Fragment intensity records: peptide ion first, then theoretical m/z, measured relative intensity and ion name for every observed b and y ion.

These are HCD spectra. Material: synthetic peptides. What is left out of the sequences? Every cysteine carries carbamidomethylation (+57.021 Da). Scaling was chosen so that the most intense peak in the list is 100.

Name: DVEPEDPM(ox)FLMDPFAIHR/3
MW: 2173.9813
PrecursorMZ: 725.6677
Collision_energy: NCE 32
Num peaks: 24
175.119 16 y1
215.103 65 b2
248.653 1 y4^2
312.178 17 y2
344.145 12 b3
370.714 26 y6^2
425.262 11 y3
428.227 5 y7^2
493.747 2 y8^2
496.299 19 y4
623.824 2 y10^2
643.367 9 y5
697.341 2 y11^2
740.420 100 y6
745.868 32 y12^2
803.381 5 y13^2
855.447 25 y7
916.429 21 y15^2
929.356 1 b8
986.488 28 y8
1099.572 14 y9
1246.640 11 y10
1393.676 1 y11
1490.728 4 y12

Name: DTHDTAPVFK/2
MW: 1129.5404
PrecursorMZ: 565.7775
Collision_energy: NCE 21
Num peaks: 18
147.113 8 y1
217.082 2 b2
294.181 11 y2
354.141 14 b3
369.656 2 b7^2
457.740 100 y8^2
469.168 10 b4
490.302 9 y4
492.725 1 b9^2
508.264 58 y9^2
561.340 6 y5
570.215 5 b5
641.253 11 b6
662.387 11 y6
777.414 24 y7
837.374 9 b8
914.473 4 y8
984.442 7 b9

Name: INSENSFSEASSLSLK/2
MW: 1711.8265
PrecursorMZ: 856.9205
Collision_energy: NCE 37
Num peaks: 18
147.113 66 y1
228.134 93 b2
260.197 51 y2
315.166 29 b3
347.229 74 y3
460.313 32 y4
547.345 47 y5
634.377 57 y6
705.414 68 y7
743.357 11 y14^2
834.457 29 y8
921.489 100 y9
1068.557 43 y10
1155.589 35 y11
1269.632 31 y12
1398.675 8 y13
1485.707 14 y14
1599.750 4 y15

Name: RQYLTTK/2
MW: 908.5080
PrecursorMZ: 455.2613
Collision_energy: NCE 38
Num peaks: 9
147.113 78 y1
248.160 40 y2
285.167 28 b2
331.685 5 b5^2
349.208 6 y3
448.230 100 b3
561.314 57 b4
662.362 43 b5
763.410 18 b6

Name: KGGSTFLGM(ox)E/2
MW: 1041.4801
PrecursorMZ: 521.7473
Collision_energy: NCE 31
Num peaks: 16
148.060 43 y1
186.124 7 b2
243.145 1 b3
295.096 41 y2
330.177 4 b4
346.192 10 b7^2
352.117 42 y3
374.703 25 b8^2
431.225 9 b5
448.221 6 b9^2
465.201 14 y4
578.293 38 b6
612.270 3 y5
691.377 61 b7
748.399 100 b8
895.434 20 b9

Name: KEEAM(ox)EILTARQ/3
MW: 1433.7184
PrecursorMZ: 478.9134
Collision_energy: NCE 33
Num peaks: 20
147.076 36 y1
238.135 4 y4^2
258.145 3 b2
294.677 3 y5^2
303.134 12 b5^2
303.178 5 y2
367.655 14 b6^2
374.215 23 y3
387.187 5 b3
458.225 24 b4
475.262 90 y4
531.263 2 b9^2
588.346 100 y5
605.260 16 b5
644.832 2 b11^2
701.430 7 y6
734.303 44 b6
830.473 5 y7
847.387 11 b7
960.471 1 b8

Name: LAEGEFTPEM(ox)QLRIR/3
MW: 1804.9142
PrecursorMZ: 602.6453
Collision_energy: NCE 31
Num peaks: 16
175.119 12 y1
185.128 50 b2
288.203 4 y2
314.171 6 b3
371.193 3 b4
416.745 2 y6^2
481.266 2 y7^2
500.235 2 b5
529.792 42 y8^2
580.316 23 y9^2
653.850 49 y10^2
718.372 17 y11^2
746.882 78 y12^2
811.404 100 y13^2
816.409 5 b14^2
846.922 52 y14^2

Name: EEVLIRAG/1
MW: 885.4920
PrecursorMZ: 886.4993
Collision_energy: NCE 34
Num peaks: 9
259.092 53 b2
303.178 12 y3
358.161 100 b3
416.262 16 y4
471.245 44 b4
628.414 56 y6
740.430 33 b6
757.457 22 y7
811.467 11 b7

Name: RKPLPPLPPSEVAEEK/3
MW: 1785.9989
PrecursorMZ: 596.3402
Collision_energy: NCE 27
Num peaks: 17
147.113 2 y1
276.155 3 y2
296.700 12 b5^2
345.227 12 b6^2
401.769 51 b7^2
444.719 4 y8^2
450.295 11 b8^2
493.245 100 y9^2
495.340 5 b4
592.393 3 b5
646.840 6 y12^2
791.378 2 y7
802.530 40 b7
888.431 18 y8
985.484 37 y9
1098.568 2 y10
1195.620 3 y11

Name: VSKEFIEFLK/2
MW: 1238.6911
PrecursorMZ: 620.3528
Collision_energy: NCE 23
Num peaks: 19
147.113 12 y1
187.108 8 b2
260.197 3 y2
315.203 12 b3
407.265 12 y3
444.245 20 b4
527.303 100 y8^2
536.308 12 y4
570.819 91 y9^2
591.314 7 b5
649.392 10 y5
704.398 6 b6
796.460 34 y6
833.440 8 b7
925.503 56 y7
980.509 8 b8
1053.598 19 y8
1093.593 14 b9
1140.630 7 y9

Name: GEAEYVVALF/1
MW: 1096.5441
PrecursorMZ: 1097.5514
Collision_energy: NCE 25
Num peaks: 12
258.108 10 b3
279.170 5 y2
350.207 2 y3
387.151 13 b4
449.276 4 y4
548.344 3 y5
550.214 29 b5
649.283 91 b6
711.408 2 y6
748.351 65 b7
819.388 100 b8
932.472 61 b9

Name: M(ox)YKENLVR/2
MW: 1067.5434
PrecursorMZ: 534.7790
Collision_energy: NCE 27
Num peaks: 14
175.119 42 y1
274.187 10 y2
311.106 23 b2
379.730 34 y6^2
387.271 5 y3
439.201 6 b3
461.261 17 y7^2
501.314 24 y4
568.244 11 b4
630.357 100 y5
758.452 77 y6
795.371 7 b6
894.439 11 b7
921.515 15 y7

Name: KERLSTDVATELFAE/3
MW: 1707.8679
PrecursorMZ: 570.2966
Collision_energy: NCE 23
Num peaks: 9
148.060 59 y1
219.098 63 y2
366.166 9 y3
500.775 2 b9^2
551.299 3 b10^2
615.820 33 b11^2
672.362 100 b12^2
745.896 95 b13^2
781.415 54 b14^2